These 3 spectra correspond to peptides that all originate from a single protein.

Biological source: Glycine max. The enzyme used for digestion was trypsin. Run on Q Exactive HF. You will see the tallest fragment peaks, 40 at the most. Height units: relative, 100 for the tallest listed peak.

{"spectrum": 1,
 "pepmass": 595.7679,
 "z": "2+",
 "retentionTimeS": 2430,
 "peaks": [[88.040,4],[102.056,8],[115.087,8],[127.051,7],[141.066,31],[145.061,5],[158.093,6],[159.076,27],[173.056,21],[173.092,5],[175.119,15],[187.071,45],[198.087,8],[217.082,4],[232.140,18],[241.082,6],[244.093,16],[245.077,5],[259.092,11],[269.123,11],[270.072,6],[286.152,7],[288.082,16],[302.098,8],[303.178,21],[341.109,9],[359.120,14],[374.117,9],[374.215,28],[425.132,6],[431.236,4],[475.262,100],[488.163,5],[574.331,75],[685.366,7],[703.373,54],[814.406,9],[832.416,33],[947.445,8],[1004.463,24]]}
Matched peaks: 88.040 -> immonium D, 102.056 -> immonium E, 145.061 -> DG-CO internal, 158.093 -> y1-NH3, 159.076 -> a2, 173.056 -> DG internal, 173.092 -> TA internal, 175.119 -> y1, 187.071 -> b2, 217.082 -> DE-CO internal, 232.140 -> y2, 241.082 -> EE-H2O internal, 244.093 -> b3, 245.077 -> DE internal, 259.092 -> EE internal, 286.152 -> y3-NH3, 288.082 -> DGD internal, 302.098 -> GDE internal, 303.178 -> y3, 341.109 -> b4-H2O, 359.120 -> b4, 374.117 -> DEE internal, 374.215 -> y4, 475.262 -> y5, 488.163 -> b5, 574.331 -> y6, 685.366 -> y7-H2O, 703.373 -> y7, 814.406 -> y8-H2O, 832.416 -> y8, 947.445 -> y9, 1004.463 -> y10
Best candidate: ADGDEEVTAAGR 99%

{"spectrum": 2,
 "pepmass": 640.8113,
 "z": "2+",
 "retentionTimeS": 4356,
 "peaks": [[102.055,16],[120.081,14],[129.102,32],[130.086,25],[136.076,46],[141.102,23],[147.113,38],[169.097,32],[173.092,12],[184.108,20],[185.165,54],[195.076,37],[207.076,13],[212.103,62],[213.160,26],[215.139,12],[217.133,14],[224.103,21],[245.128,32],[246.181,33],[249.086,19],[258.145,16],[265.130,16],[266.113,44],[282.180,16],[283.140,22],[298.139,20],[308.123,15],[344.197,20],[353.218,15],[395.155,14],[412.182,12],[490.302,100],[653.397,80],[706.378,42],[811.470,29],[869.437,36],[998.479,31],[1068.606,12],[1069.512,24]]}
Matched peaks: 102.055 -> immonium E, 120.081 -> immonium F, 129.102 -> y1-H2O, 130.086 -> y1-NH3, 136.076 -> immonium Y, 141.102 -> PA-CO internal, 147.113 -> y1, 169.097 -> PA internal, 184.108 -> a2, 195.076 -> b2-NH3, 212.103 -> b2, 217.133 -> PF-CO internal, 245.128 -> PF internal, 246.181 -> y2, 265.130 -> b3-H2O, 266.113 -> b3-NH3, 283.140 -> b3, 298.139 -> PAE internal, 344.197 -> PFV internal, 395.155 -> b4-NH3, 412.182 -> b4, 490.302 -> y4, 706.378 -> y6, 869.437 -> y7, 998.479 -> y8, 1069.512 -> y9
Best candidate: NPAEYSEPFVK 99%

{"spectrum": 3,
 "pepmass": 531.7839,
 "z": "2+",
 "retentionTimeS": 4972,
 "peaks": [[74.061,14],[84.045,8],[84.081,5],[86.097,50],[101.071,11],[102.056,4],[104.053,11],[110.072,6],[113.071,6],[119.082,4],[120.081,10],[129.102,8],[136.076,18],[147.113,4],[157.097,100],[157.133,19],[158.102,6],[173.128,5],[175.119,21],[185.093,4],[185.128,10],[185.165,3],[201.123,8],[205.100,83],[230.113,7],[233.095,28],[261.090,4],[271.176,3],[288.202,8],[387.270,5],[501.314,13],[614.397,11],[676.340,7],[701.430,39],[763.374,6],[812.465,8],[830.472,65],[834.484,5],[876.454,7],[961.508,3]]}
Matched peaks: 74.061 -> a1, 84.045 -> immonium E-H2O, 86.097 -> immonium L/I, 102.056 -> immonium E, 104.053 -> immonium M, 173.128 -> SL-CO internal, 175.119 -> y1, 201.123 -> SL internal, 205.100 -> a2, 233.095 -> b2, 261.090 -> ME internal, 271.176 -> y2-NH3, 288.202 -> y2, 387.270 -> y3, 501.314 -> y4, 614.397 -> y5, 701.430 -> y6, 812.465 -> y7-H2O, 830.472 -> y7, 961.508 -> y8
Best candidate: TMESLNVLR 99%

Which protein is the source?
CBM20 domain-containing protein (GLYMA_10G298000, A0A0R0I7Q2).

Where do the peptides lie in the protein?
NPAEYSEPFVK (404-414), TMESLNVLR (481-489), ADGDEEVTAAGR (728-739).

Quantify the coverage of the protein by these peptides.
Covered residues: 32/1157 (3%).